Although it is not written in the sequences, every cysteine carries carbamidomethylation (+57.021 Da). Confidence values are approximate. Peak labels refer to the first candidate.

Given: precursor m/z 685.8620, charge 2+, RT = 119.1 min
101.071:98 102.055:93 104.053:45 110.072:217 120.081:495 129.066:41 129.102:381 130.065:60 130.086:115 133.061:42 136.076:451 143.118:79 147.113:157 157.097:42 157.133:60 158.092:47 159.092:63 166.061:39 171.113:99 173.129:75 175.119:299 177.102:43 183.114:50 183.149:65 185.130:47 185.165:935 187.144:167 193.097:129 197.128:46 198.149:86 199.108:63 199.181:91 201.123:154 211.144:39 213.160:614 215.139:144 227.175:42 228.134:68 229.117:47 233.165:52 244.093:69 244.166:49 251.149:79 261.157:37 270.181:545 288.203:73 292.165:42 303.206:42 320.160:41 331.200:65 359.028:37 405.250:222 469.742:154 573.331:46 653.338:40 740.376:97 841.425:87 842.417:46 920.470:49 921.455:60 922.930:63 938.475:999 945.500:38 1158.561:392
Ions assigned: 175.119 = y1; 288.203 = y2; 653.338 = y5; 740.376 = y6; 841.425 = y7; 938.475 = y8; 469.742 = y8++; 1158.561 = y10; 213.160 = b2; 270.181 = b3; 158.092 = y1-NH3; 920.470 = y8-H2O; 921.455 = y8-NH3; 185.165 = a2; 129.102 = VG-CO internal; 157.097 = VG internal; 171.113 = PT-CO internal; 173.129 = SL-CO internal; 183.114 = SL-H2O internal; 199.108 = PT internal; 201.123 = SL internal; 320.160 = VGY internal; 104.053 = immonium M; 120.081 = immonium F; 136.076 = immonium Y
Top candidate: IVGYPTSFMSLR, probability 99%
Chemical formula: C63H99N15O17S | Calculated monoisotopic mass: 1369.7064 Da | Error: +2.2 ppm | Matched intensity: 68% | Bonds covered: 8 of 11 | Source protein: All trans-polyprenyl-diphosphate synthase PDSS2 (PDSS2, Q86YH6) | Location: 59-70 | Neutral mass: 1369.709 Da

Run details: The sample analysed here came from Homo sapiens. Recorded for this sample: strain: primary erythroid progenitor (CFU-E) cells; material: whole cell lysate; clinical group: healthy donor; treatment: unstimulated, growth factor deprived; method: label-free LC-MS/MS, Q Exactive. Protein digestion was performed with trypsin. Note that fragmentation was by HCD.